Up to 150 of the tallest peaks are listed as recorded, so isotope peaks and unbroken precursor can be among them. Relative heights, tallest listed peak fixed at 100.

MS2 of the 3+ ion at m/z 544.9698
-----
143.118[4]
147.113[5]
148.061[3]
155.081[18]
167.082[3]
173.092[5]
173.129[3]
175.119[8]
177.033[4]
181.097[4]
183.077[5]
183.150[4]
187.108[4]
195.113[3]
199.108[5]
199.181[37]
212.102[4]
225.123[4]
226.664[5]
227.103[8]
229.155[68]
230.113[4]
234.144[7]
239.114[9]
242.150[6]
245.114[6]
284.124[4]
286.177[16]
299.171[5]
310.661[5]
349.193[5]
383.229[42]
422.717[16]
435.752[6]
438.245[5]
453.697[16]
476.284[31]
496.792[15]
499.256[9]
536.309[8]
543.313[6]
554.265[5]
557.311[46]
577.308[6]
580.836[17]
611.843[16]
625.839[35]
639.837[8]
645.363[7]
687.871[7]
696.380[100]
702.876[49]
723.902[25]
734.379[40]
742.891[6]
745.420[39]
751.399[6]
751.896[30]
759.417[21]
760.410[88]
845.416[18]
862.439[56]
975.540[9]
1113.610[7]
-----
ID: IQGLRSGGTSRHPGPL (98%)
PTMs: none
Theoretical neutral mass: 1631.8856 Da
Share of listed intensity explained: 50%
Backbone bonds with an ion: 8 of 15
Precursor neutral mass: 1631.888 Da
Annotated peaks: 155.081 is int. PG, 225.123 is b2-NH3, 229.155 is y2, 242.150 is b2, 286.177 is y3, 299.171 is b3, 383.229 is y4, 557.311 is b11++, 625.839 is b12++, 687.871 is y14-NH3++, 696.380 is y14++, 702.876 is b14++, 742.891 is b15-NH3++, 751.399 is b15++, 751.896 is y15-NH3++, 760.410 is y15++, 1113.610 is b11

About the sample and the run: Digestion enzyme: none used. Source instrument: Q Exactive.